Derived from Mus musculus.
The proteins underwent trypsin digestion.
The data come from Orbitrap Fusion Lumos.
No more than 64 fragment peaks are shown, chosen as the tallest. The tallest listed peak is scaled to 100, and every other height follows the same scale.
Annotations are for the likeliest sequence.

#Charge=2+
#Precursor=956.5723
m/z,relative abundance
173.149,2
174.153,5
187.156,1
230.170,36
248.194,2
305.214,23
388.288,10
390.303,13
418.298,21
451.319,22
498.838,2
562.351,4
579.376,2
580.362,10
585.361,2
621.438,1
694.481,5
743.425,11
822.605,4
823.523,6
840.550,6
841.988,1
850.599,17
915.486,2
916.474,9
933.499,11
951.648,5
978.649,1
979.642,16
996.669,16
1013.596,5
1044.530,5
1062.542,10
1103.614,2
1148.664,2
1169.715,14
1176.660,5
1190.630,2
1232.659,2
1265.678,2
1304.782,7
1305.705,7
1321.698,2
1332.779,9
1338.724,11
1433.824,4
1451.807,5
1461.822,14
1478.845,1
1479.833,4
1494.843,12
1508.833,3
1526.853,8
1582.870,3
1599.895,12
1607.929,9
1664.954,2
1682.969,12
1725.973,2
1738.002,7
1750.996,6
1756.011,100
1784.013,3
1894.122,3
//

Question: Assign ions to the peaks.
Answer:
ion	m/z
y1 +K[TMTpro]	451.319
y2 +E	580.362
y3 +Y	743.425
y4 +W[Trp->Kynurenin]	933.499
y5 +E	1062.542
y6 +K[TMTpro]	1494.843
b1 +[TMTpro]-I	418.298
b2 +K[TMTpro]	850.599
b3 +E	979.642
b4 +W[Trp->Kynurenin]	1169.715
b4++	585.361
b5 +Y	1332.779
b6 +E	1461.822
y2-H2O	562.351
y4-H2O	915.486
y4-NH3	916.474
y5-H2O	1044.530
a1	390.303
a2	822.605
a3	951.648
a5	1304.782
a6	1433.824
cleaved tag	305.214

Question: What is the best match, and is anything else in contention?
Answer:
* [TMTpro]-IK[TMTpro]EW[Trp->Kynurenin]YEK[TMTpro] (prob. 90%)

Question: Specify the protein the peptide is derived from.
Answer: Keratin, type I cytoskeletal 10 (Krt10, P02535), residues 176 to 182 (shared; other genes: 1).